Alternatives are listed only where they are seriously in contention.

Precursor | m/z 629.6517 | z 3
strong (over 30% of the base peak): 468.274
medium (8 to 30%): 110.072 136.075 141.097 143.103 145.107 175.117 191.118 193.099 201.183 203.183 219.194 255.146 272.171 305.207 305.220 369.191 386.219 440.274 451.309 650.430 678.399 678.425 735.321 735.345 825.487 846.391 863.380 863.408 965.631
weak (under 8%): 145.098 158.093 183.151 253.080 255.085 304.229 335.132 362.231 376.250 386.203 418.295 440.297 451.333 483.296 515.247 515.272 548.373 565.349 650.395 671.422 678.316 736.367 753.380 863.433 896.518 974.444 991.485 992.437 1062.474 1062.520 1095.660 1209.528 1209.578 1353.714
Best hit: [iTRAQ8plex]-YPIFAQQGYENPR [0.99]
Mods: an iTRAQ 8-plex tag on the N-terminus
Chemical formula: C80[13C]7H127N22[15N]O24
Calculated mass: 1885.9630 Da
Precursor error: -15.7 ppm
Explained intensity: 45%
Bonds covered: 10 of 12
Specificity: one end was not made by the enzyme
Matched peaks: 136.075: imm. Y, 158.093: y1-NH3, 175.117: y1, 255.146: y2-NH3, 272.171: y2, 369.191: y3-NH3, 386.219: y3, 440.274: a1, 468.274: b1, 650.430: a3, 678.316: y5, 678.425: b3, 735.345: y6, 825.487: b4, 863.408: y7, 896.518: b5, 974.444: y8-NH3, 1209.578: y10

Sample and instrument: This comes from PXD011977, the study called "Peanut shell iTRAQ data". Material from Arachis hypogaea was analysed. Recorded for this sample: run type: fraction series; material: shell; extract: high-pH reversed-phase peptide fraction; itraq channels: mixed treatment conditions. Peptides were generated by digestion with trypsin. Measurements were performed with TripleTOF 5600 as the instrument.